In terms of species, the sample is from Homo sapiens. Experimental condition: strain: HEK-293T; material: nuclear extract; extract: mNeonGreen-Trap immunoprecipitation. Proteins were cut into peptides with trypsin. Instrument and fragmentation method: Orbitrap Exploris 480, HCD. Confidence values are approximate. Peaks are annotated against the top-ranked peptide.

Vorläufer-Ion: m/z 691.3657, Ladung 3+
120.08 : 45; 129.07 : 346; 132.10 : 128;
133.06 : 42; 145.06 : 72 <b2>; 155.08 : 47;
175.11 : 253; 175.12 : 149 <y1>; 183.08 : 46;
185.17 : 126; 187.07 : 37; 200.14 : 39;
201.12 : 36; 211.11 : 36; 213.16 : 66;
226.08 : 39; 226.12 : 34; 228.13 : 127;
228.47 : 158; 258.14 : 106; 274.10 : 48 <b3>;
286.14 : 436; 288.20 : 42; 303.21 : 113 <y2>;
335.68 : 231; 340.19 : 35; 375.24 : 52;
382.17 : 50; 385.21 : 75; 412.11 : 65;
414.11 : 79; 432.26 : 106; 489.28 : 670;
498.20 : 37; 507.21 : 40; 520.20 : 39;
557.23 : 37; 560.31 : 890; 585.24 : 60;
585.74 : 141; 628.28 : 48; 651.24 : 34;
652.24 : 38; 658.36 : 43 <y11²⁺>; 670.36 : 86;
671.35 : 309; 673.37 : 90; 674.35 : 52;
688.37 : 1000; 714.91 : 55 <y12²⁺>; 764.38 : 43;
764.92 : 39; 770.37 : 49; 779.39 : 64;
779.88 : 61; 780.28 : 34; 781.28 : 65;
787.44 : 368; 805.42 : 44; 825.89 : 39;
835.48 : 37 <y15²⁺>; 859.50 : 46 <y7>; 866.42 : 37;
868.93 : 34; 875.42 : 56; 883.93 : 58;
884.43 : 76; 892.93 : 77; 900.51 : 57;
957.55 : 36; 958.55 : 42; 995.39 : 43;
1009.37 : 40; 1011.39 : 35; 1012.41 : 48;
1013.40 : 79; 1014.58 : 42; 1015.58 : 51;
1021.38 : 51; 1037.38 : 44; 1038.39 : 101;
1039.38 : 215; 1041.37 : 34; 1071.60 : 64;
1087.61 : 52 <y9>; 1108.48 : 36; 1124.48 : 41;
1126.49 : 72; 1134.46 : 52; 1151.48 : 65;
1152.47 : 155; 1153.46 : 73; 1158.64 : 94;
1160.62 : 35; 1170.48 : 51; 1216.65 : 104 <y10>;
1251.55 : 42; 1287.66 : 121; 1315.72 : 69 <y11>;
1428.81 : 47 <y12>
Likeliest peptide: SGEEAAVLVEDLTQVLDKR
Assignment confidence: probable, 90%
Also possible: -
Molecular formula: C88H150N24O33
Monoisotopic mass: 2071.0797 Da
Precursor mass error: -2.1 ppm
Matched intensity: 8%
Bond coverage: 10 of 18
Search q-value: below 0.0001
From protein: Zinc finger and SCAN domain-containing protein 22 (ZSCAN22, P10073)
Precursor neutral mass: 2071.075 Da
Residues the ladder does not order: S1-G2, A5-V7, D11-L12, T13-D17